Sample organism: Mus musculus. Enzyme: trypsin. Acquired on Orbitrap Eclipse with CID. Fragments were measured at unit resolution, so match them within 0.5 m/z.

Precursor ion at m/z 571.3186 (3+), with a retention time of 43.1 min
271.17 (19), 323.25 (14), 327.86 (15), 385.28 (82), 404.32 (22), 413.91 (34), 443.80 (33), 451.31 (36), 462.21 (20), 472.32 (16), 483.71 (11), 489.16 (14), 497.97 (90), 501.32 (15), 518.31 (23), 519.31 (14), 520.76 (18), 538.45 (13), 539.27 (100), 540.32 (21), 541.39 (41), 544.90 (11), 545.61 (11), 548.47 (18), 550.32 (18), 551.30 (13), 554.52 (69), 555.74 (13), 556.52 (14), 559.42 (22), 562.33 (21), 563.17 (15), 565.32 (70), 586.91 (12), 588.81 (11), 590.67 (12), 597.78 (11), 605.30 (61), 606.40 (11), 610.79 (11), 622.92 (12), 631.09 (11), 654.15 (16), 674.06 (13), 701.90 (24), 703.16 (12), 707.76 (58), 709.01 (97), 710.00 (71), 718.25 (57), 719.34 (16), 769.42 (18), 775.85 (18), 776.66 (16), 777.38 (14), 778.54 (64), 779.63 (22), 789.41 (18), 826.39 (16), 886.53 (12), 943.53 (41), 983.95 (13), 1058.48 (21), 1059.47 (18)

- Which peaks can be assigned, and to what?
  y4+ (518.31) | y5+ +S (605.30) | y7+ +AL (789.41) | y8+ +P (886.53) | y8++ (443.80) | y9+ +G (943.53) | y9++ (472.32) | y10+ +D (1058.48) | b1+ +[+304.2071]-V (404.32) | b2+ +H (541.39) | b2++ (271.17) | b3++ +L (327.86) | b4++ +D (385.28) | b5++ +G (413.91) | b6++ +P (462.21) | b7++ +A (497.97) | b8++ +L (554.52) | b9++ +S (597.78) | b4+ or b12++ (769.42) | precursor-H2O+++ (565.32) | y5+ M+1 (606.40) | y10+ M+1 (1059.47)

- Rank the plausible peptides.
  1. [+304.2071]-VHLDGPALSSQQR (99%)

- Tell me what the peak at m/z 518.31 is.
  The peak at m/z 518.31 is the ion y4+, which here means the last 4 residues (SQQR), charge 1+.